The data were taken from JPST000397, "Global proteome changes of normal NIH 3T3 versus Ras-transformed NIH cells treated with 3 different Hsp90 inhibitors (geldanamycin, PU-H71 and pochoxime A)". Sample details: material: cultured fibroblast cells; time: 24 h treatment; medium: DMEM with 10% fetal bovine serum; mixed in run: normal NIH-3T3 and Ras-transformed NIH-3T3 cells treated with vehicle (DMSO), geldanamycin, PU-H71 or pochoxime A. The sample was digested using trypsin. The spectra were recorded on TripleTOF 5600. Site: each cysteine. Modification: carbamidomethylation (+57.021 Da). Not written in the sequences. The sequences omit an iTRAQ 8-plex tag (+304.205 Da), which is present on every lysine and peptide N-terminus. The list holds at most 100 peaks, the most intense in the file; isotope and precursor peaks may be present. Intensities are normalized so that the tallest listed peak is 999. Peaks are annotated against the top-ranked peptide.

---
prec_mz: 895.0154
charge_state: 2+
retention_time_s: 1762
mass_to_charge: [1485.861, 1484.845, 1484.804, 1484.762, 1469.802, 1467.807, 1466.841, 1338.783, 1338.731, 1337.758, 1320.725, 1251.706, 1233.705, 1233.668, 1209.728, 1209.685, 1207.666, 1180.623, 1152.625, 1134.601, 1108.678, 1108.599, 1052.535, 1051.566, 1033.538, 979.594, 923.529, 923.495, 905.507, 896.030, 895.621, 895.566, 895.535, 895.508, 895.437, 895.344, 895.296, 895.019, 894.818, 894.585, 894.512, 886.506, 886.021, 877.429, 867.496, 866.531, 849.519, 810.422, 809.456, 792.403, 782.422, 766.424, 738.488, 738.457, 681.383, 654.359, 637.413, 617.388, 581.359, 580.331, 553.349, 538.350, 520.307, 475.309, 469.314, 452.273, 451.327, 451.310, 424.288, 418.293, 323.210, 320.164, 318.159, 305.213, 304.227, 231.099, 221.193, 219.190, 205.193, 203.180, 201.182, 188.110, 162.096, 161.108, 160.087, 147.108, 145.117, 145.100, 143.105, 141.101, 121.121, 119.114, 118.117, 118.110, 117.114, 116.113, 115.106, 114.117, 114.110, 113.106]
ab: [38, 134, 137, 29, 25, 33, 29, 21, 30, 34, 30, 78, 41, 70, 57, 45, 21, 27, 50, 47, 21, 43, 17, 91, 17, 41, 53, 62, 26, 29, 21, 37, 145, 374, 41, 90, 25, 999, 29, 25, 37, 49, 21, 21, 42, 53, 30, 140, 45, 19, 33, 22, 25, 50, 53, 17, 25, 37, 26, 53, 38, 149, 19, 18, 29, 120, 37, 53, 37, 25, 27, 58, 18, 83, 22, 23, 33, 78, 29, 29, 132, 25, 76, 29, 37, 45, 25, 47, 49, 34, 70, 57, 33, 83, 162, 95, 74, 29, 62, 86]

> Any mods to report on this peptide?
No, none.

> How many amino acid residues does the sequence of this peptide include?
10 residues.

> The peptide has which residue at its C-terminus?
K, that is, lysine.

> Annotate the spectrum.
y1 at 451.310; y2 at 538.350; y3 at 637.413; y4 at 738.457; y5 at 866.531; y6 at 979.594; y8 at 1209.685; y9 at 1337.758; b1 at 452.273; b2 at 580.331; b3 at 681.383; b4 at 810.422; b5 at 923.529; b6 at 1051.566; b7 at 1152.625; b8 at 1251.706; b9 at 1338.731; b4-18 at 792.403; b5-18 at 905.507; b6-18 at 1033.538; b7-18 at 1134.601; b8-18 at 1233.668; b9-18 at 1320.725; a1 at 424.288; a5 at 895.508; p-18^2+ at 886.021; p-17^2+ at 886.506; p^2+ at 895.019; reporter ion at 113.106; reporter ion at 114.110; reporter ion at 114.117; reporter ion at 115.106; reporter ion at 116.113; reporter ion at 117.114; reporter ion at 118.110; reporter ion at 118.117; reporter ion at 119.114; reporter ion at 121.121

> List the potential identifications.
FQTEIQTVSK 99%

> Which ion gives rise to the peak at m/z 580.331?
m/z 580.331 is identified as b2, representing the first 2 residues (FQ), charge 1+.

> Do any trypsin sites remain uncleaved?
No, none.